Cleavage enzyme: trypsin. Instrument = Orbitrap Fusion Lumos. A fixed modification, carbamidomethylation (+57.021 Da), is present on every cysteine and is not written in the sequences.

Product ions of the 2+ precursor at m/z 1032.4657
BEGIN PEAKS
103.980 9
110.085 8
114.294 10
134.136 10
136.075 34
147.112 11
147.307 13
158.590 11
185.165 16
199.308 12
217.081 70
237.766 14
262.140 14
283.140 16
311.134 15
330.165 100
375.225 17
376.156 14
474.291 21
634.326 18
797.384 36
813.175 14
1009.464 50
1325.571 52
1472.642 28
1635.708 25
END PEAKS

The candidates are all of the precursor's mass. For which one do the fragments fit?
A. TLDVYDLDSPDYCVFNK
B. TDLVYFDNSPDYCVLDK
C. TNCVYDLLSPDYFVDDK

B.

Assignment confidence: firm
Marked peaks: 136.08 Imm-Y, 147.11 y1, 217.08 b2, 262.14 y2, 330.17 b3, 375.23 y3, 474.29 y4, 634.33 y5, 797.38 y6, 1009.46 y8, 1325.57 y11, 1472.64 y12, 1635.71 y13